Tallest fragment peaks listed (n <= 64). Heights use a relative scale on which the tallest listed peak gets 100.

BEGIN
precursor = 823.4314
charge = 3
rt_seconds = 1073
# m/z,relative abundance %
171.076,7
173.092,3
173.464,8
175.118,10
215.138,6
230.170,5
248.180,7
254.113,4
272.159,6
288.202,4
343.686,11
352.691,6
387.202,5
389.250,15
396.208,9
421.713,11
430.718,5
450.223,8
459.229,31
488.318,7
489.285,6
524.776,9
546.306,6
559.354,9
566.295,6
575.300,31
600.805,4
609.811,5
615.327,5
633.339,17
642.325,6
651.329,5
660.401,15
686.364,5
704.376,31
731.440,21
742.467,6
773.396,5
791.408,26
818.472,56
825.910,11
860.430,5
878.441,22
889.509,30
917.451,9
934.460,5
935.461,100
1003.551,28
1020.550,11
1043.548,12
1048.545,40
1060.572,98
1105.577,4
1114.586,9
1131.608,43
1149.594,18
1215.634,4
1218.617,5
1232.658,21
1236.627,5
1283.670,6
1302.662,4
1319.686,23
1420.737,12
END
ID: (tmt)-TSAGSASSGLTSTAGNASATAVTLR (very strong, 99%)
Elemental formula: C97[13C]4H175N30[15N]O40
Calculated monoisotopic mass: 2467.2717 Da
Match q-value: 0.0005
Protein match: Putative TATA binding protein interacting protein (CTHT_0027780, G0S784)
Position in protein: 586-610
Precursor neutral mass: 2467.272 Da
Ions assigned: 173.09 = TA internal, 175.12 = y1, 215.14 = LT internal, 230.17 = tag ion, 272.16 = GLT internal, 288.20 = y2, 389.25 = y3, 488.32 = y4, 489.29 = b3, 546.31 = b4, 559.35 = y5, 615.33 = b5-H2O, 633.34 = b5, 660.40 = y6, 686.36 = b6-H2O, 704.38 = b6, 731.44 = y7, 773.40 = b7-H2O, 791.41 = b7, 818.47 = y8, 860.43 = b8-H2O, 878.44 = b8, 889.51 = y9, 917.45 = b9-H2O, 935.46 = b9, 1003.55 = y10, 1020.55 = a10, 1043.55 = y11-NH3, 1048.55 = b10, 1060.57 = y11, 1114.59 = y12-NH3, 1131.61 = y12, 1149.59 = b11, 1215.63 = y13-NH3, 1218.62 = b12-H2O, 1232.66 = y13, 1236.63 = b12, 1302.66 = y14-NH3, 1319.69 = y14, 1420.74 = y15

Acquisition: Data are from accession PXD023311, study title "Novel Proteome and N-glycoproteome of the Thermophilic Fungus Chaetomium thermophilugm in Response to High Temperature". Source organism: Thermochaetoides thermophila. Conditions of this sample: strain: CGMCC 3.17990; material: mycelium; medium: CCM medium; time: 3 days growth; temperature: 30, 50 and 55 °C mixed in one TMT set; fraction: 16. The protease here was trypsin. How were the spectra acquired? On Q Exactive Plus, using HCD.